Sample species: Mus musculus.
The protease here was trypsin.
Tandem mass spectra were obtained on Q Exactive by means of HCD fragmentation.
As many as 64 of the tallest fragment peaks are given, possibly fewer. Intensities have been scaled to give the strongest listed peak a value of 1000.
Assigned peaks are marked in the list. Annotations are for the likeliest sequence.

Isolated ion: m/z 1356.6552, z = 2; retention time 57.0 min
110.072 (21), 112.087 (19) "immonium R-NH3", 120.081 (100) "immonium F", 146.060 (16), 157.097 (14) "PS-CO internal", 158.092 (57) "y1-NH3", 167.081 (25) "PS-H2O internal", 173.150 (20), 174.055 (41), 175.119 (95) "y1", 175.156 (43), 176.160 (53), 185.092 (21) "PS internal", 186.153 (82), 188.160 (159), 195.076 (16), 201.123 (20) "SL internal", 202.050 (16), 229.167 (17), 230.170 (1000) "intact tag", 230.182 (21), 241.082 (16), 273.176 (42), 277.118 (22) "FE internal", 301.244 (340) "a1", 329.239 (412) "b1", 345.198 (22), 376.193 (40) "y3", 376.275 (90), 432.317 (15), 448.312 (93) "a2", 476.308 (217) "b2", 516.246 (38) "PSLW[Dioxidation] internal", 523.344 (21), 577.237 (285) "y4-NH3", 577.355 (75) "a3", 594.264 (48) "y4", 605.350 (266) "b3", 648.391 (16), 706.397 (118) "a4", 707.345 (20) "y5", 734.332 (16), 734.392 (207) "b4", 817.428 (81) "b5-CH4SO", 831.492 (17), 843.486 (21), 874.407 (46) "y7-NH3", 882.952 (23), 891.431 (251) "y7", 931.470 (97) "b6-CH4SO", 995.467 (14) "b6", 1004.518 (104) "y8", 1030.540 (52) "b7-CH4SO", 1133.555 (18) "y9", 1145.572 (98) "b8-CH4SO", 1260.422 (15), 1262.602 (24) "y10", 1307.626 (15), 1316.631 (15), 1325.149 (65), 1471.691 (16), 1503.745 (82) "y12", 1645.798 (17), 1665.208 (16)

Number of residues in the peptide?
A total of 20 residues.

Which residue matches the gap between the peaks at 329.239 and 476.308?
The gap is 147.069, which matches phenylalanine (F), residue mass 147.068.

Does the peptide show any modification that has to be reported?
Affirmative: a TMT 6/10/11-plex tag on the N-terminus, oxidation on M5 and dioxidation on W17.

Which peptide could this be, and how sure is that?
{"[TMT6plex]-VFEEM[Oxidation]NVDLQEELPSLW[Dioxidation]NSR": 0.90}